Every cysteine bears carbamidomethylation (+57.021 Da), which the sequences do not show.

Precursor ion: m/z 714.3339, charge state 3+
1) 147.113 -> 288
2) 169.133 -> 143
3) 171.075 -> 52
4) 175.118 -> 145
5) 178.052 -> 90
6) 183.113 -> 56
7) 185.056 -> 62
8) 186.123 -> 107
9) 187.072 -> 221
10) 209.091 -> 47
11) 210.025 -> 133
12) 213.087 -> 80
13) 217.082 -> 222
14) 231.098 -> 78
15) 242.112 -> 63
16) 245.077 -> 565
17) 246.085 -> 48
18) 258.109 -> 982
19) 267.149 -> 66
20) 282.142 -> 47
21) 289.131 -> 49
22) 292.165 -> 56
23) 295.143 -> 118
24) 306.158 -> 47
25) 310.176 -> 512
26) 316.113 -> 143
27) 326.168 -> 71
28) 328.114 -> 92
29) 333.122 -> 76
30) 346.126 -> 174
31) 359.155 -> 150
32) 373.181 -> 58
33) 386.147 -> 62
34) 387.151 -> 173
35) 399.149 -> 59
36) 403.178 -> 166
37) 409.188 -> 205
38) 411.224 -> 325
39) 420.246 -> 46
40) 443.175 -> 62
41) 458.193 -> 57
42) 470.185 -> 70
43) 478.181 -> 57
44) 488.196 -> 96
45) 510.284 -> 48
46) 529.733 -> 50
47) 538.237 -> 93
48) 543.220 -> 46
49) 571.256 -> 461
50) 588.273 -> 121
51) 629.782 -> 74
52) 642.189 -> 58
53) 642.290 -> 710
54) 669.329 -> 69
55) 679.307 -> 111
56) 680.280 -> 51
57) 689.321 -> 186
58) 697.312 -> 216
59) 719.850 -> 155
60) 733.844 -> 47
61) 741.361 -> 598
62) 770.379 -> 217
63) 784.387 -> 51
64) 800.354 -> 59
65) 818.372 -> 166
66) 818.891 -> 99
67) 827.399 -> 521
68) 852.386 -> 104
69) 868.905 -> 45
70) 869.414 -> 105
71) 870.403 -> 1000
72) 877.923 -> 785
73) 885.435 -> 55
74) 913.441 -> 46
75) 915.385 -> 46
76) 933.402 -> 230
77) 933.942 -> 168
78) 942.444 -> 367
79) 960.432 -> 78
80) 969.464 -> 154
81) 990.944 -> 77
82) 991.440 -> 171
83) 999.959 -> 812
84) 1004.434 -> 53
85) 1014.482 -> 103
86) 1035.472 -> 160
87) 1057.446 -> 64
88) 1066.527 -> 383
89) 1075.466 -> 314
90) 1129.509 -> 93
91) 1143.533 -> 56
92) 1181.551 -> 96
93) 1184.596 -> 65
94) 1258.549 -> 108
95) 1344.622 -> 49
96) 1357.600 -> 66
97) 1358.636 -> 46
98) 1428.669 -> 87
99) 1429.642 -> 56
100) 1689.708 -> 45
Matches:
#1 AADETNTTRDPVEVACTYK (99%)
Modified residues: only the fixed ones | Intensity explained: 72% | Bonds covered: 18 of 18 | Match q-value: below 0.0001 | Protein: GTP-binding protein-like protein (LtaPh_2602600, A0A640KJ98) | Organism: Leishmania tarentolae | Measured neutral mass: 2139.980 Da | Stretches of unproven order: none
Identified fragments: y1 at 147.11; y2 at 310.18; y3 at 411.22; y4 at 571.26; y5 at 642.29; y6 at 741.36; y7 at 870.40; y8 at 969.46; y9 at 1066.53; y10 at 1181.55; y11++ at 669.33; y12++ at 719.85; y13++ at 770.38; y14++ at 827.40; y15++ at 877.92; y16++ at 942.44; y17++ at 999.96; y18++ at 1035.47; b3 at 258.11; b4 at 387.15; b5 at 488.20; b9 at 960.43; b10 at 1075.47; b10++ at 538.24; y2-H2O at 292.17; y7-H2O at 852.39; y14-NH3++ at 818.89; y15-NH3++ at 869.41; y17-H2O++ at 990.94; y17-NH3++ at 991.44; b5-H2O at 470.19; b10-H2O at 1057.45; a4 at 359.16; int. AD at 187.07; int. DP at 213.09; int. DE-CO at 217.08; int. ET at 231.10; int. DE at 245.08; int. ADE at 316.11; int. DET-H2O at 328.11; int. ACT at 333.12; int. DET at 346.13; int. TRD at 373.18

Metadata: Organisms in this study: Leishmania tarentolae and Trypanosoma cruzi cruzi. For digestion, trypsin was used. The instrument in this experiment was Q Exactive; ions were fragmented by HCD.